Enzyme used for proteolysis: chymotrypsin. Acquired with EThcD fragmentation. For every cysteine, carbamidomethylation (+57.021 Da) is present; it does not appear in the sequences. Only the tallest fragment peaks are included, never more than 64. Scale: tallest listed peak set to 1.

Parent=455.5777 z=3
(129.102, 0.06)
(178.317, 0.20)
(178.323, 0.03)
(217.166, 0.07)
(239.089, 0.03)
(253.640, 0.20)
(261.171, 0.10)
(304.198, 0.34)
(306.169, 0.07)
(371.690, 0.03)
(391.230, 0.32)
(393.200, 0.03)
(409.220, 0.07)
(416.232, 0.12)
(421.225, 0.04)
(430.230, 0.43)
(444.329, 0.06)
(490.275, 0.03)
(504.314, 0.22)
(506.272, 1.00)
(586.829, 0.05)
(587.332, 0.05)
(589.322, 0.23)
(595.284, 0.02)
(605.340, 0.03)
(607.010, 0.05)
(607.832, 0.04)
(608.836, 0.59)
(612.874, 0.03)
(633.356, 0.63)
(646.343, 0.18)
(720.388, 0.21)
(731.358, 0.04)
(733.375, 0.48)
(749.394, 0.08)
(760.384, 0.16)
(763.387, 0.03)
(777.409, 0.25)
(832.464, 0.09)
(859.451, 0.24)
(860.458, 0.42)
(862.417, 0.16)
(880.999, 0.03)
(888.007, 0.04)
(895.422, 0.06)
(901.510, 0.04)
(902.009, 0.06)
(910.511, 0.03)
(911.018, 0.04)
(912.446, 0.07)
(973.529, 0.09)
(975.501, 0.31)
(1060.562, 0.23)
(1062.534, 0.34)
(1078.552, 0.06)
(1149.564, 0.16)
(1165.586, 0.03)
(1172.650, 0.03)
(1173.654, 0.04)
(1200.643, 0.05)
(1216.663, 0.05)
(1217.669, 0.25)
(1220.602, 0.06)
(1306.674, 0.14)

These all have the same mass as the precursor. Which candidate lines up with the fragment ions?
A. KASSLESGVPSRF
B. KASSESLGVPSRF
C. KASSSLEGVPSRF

KASSLESGVPSRF, choice A.

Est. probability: 99%
Peaks accounted for:
506.272,y4
633.356,c6
608.836,c12(2+)
733.375,z7
430.230,b9(2+)
1062.534,z10
304.198,c3
391.230,c4
975.501,z9
777.409,c8
859.451,b9
589.322,z5
1060.562,c11
504.314,c5
720.388,c7
253.640,y4(2+)
646.343,z6
862.417,z8
760.384,b8
1149.564,z11
973.529,c10
749.394,y7
217.166,c2
306.169,z2
409.220,y3
1220.602,z12
1078.552,y10
587.332,y5-H2O
1216.663,c12
421.225,b9-H2O(2+)
393.200,z3
605.340,y5
371.690,b8-H2O(2+)
1165.586,y11